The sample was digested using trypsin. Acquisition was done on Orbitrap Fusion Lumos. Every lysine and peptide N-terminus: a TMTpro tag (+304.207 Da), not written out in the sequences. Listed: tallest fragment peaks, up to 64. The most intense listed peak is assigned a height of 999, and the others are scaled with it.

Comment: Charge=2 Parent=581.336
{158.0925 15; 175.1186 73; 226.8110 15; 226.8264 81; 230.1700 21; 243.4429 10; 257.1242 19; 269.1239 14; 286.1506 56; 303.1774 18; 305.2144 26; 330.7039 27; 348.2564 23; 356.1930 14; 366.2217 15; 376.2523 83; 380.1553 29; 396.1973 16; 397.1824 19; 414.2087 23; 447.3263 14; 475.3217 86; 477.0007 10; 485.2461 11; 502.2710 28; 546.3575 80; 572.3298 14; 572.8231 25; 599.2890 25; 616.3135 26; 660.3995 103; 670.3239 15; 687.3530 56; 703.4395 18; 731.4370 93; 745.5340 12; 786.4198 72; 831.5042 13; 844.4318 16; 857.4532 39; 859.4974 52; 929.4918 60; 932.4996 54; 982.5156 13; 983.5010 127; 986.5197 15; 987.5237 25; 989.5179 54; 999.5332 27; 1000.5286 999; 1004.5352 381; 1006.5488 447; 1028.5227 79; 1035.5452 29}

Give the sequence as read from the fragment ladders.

Precursor neutral mass is 1160.657 Da (m/z 581.336, charge state 2+).

Reading from the C-terminal end, the y series starts at water plus a proton (19.018):
y1 175.1186: +156.1008 = R
y2 303.1774: +128.0588 = Q
y4 502.2710: +199.0936 = tentatively A + Q, order unknown
y5 616.3135: +114.0425 = N
y6 687.3530: +71.0395 = A
y7 786.4198: +99.0668 = V
Between the last y ion and the whole peptide (MH+): 375.24 = A with the terminal +304.21

b series read N-terminus first; origin at a proton (1.007):
b1 376.2523: +375.2450 = A with the terminal +304.21
b2 475.3217: +99.0694 = V
b3 546.3575: +71.0358 = A
b4 660.3995: +114.0420 = N
b5 731.4370: +71.0375 = A
b6 859.4974: +128.0604 = Q
Spacing between the final b ion and MH+ minus water: 284.16 = tentatively Q + R, order unknown

Result: AVANAQQR, 1160.659 Da (calculated).

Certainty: confident, 99%
Fragment matches: 660.3995 [b4+], 731.4370 [b5+], 475.3217 [b2+], 376.2523 [b1+], 546.3575 [b3+], 175.1186 [y1+], 786.4198 [y7+], 286.1506 [y2-NH3+], 687.3530 [y6+], 859.4974 [b6+], 502.2710 [y4+], 616.3135 [y5+], 305.2144 [cleaved tag], 599.2890 [y5-NH3+], 572.8231 [precursor-NH3++], 414.2087 [y3-NH3+], 348.2564 [a1+], 257.1242 [int. ANA], 703.4395 [a5+], 303.1774 [y2+], 158.0925 [y1-NH3+], 670.3239 [y6-NH3+], 356.1930 [int. VANA], 572.3298 [precursor-H2O++], 447.3263 [a2+], 831.5042 [a6+], 485.2461 [y4-NH3+]